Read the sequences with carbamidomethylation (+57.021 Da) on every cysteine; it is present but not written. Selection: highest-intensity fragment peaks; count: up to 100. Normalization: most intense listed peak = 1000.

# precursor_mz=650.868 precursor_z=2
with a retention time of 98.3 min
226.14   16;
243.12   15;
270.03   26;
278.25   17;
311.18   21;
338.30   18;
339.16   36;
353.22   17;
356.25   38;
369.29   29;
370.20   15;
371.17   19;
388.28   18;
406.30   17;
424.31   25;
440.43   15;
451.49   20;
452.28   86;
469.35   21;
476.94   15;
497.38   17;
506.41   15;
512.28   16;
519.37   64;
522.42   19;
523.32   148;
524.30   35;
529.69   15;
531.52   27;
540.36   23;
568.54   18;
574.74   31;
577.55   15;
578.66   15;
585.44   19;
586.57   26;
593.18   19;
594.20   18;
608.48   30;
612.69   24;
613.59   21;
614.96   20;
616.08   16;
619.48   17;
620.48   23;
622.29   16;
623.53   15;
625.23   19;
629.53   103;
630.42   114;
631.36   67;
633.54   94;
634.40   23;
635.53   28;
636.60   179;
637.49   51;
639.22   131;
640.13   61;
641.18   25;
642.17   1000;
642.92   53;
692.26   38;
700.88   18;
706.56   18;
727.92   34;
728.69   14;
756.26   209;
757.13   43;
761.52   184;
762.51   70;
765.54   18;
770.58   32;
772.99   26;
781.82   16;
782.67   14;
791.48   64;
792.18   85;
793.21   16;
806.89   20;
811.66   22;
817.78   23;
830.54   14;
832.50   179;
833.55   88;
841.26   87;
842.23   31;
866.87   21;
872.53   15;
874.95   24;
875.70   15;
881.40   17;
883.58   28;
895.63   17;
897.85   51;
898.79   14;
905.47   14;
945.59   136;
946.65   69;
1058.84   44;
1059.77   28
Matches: {"QNILAIEIQMK": "99%"}
Modifications: none
Chemical formula: C57H101N15O17S
Calculated monoisotopic mass: 1299.7221 Da
Cleavages seen: 5 of 10
Species: Bacillus subtilis
Measured neutral mass: 1299.721 Da
Order not fixed by the main ion series: Q1-N2, I6-E7, I8-K11
Fragment assignments:
  339.16 b3-NH3
  356.25 b3
  452.28 b4-NH3
  469.35 b4
  519.37 y4
  523.32 b5-NH3
  524.30 b5-NH3 isotope
  540.36 b5
  630.42 y5-H2O
  635.53 b6-H2O
  642.17 prec-H2O++
  761.52 y6
  762.51 y6 isotope
  832.50 y7
  833.55 y7 isotope
  945.59 y8
  946.65 y8 isotope
  1058.84 y9
  1059.77 y9 isotope

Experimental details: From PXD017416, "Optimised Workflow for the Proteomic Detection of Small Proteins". Sampled organism(s): Bacillus subtilis subsp. subtilis str. 168. Recorded for this sample: strain: 168 trp+; material: cells; extract: Lys-C digest; method: LTQ Orbitrap Elite, CID. Fragmented by CID. Expect fragment mass errors of up to 0.5 m/z.